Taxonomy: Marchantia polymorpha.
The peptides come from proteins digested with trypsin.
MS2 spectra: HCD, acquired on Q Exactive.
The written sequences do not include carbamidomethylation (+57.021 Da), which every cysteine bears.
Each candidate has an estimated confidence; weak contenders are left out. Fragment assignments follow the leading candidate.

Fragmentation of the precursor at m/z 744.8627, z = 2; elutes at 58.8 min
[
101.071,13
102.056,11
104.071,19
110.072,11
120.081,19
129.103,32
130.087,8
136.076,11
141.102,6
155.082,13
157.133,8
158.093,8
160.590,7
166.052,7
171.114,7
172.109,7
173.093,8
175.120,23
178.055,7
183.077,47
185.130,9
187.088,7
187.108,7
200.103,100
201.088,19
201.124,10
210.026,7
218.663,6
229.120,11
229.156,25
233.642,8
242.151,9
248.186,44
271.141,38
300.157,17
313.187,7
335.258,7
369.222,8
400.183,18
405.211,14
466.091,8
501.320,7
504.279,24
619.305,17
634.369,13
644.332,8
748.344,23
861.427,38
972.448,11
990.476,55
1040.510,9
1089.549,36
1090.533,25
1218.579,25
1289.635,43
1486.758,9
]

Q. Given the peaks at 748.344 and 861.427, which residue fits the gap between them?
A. The match is leucine or isoleucine (L/I): gap 113.083, residue mass 113.084.

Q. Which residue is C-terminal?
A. R = arginine.

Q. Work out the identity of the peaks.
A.
175.120: y1
405.211: y3
504.279: y4
619.305: y5
748.344: y6
861.427: y7
990.476: y8
1089.549: y9
1218.579: y10
1289.635: y11
200.103: b2
271.141: b3
400.183: b4
158.093: y1-NH3
183.077: b2-NH3
172.109: a2
173.093: int AE-CO
201.088: int AE
201.124: int VT
229.120: int EV
300.157: int AEV
101.071: imm Q
102.056: imm E

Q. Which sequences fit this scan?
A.
1) AQAEVEIEDVTER, confident, 99%

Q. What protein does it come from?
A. Large ribosomal subunit protein uL15/eL18 domain-containing protein (AXG93_1864s1060, A0A176WPF5), residues 67 to 79.

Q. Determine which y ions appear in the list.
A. y1, y3, y4, y5, y6, y7, y8, y9, y10 and y11.

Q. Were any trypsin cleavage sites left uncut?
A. No missed sites.